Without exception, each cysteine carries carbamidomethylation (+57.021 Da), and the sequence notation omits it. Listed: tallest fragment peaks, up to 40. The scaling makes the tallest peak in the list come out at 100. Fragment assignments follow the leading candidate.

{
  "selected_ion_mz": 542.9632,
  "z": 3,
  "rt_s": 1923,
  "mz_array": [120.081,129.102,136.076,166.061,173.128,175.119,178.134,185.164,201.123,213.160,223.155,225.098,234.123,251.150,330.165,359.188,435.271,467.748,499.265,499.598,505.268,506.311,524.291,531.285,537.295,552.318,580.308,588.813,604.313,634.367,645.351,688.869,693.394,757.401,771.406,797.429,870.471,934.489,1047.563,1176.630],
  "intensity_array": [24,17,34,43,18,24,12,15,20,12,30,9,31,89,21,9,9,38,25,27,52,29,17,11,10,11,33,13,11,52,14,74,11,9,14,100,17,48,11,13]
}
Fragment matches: 175.119 [y1 +R], 435.271 [y3 +FL], 506.311 [y4 +A], 634.367 [y5 +Q], 797.429 [y6 +Y], 934.489 [y7 +H], 467.748 [y7++], 1047.563 [y8 +L], 524.291 [y8++], 588.813 [y9++ +E], 645.351 [y10++ +L], 688.869 [y11++ +S], 757.401 [y12++ +H], 505.268 [y12+++], 251.150 [b2 +LH], 580.308 [b5 +SLE], 693.394 [b6 +L], 223.155 [a2], 173.128 [int(SL-CO)], 201.123 [int(SL)], 225.098 [int(HS)], 330.165 [int(SLE)], 120.081 [immonium F], 136.076 [immonium Y]
Putative IDs:
#1 LHSLELHYQAFLR (99%)
Modified residues: none; Calculated mass: 1625.8678 Da; Matched intensity: 74%; Protein match: Plectin (PLEC, Q15149); Precursor neutral mass: 1625.868 Da; Order not fixed by the main ion series: F11-L12

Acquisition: The sample comes from Homo sapiens. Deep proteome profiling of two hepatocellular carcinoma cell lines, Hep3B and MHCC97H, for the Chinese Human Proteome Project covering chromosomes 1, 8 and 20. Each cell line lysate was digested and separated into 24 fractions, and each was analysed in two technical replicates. Recorded for this sample: run type: fraction series; strain: MHCC97H; material: cells; health: hepatocellular carcinoma; method: Q Exactive, data-dependent LC-MS/MS; fraction: fraction 16. Peptide fragmentation: HCD.